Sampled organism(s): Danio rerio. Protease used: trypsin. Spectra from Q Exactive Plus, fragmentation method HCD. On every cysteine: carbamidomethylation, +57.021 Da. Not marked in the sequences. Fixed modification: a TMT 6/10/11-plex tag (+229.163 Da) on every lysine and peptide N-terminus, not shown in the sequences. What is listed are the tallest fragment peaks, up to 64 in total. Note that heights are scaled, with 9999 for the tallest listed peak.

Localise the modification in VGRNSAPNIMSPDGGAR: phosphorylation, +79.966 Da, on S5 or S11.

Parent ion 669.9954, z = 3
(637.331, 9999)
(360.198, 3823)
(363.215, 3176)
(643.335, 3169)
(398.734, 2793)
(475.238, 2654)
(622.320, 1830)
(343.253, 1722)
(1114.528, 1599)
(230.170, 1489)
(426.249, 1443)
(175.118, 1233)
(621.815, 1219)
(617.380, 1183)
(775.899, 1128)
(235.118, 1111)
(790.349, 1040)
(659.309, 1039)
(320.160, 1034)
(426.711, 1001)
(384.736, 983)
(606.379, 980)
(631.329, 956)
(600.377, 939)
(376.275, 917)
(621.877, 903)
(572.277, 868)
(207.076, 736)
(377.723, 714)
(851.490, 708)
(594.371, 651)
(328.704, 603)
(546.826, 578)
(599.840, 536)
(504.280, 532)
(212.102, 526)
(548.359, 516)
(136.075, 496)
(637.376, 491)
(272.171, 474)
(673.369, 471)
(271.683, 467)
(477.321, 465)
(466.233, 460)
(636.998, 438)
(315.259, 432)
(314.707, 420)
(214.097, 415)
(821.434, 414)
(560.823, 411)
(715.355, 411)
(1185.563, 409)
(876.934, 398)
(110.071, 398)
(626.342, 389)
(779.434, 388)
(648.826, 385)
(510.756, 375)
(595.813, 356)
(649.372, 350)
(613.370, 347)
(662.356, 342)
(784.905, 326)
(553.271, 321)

The peptide is VGRNS[+79.9663]APNIMSPDGGAR; the site is S5. Take y7+ at 659.309, y8+ at 790.349 and y11+ at 1114.528: this evidence fits S5 and not S11.

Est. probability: 0.99
Annotation: 175.12 is y1+, 212.10 is PN internal, 230.17 is intact tag, 271.68 is b3++, 328.70 is b4++, 360.20 is y4+, 363.22 is b5-H3PO4++, 398.73 is b6-H3PO4++, 504.28 is b8-H3PO4++, 553.27 is b8++, 560.82 is b9-H3PO4++, 572.28 is y6+, 626.34 is b10-H3PO4++, 637.33 is parent-H3PO4+++, 659.31 is y7+, 775.90 is b13-H3PO4++, 790.35 is y8+, 1114.53 is y11+, 1185.56 is y12+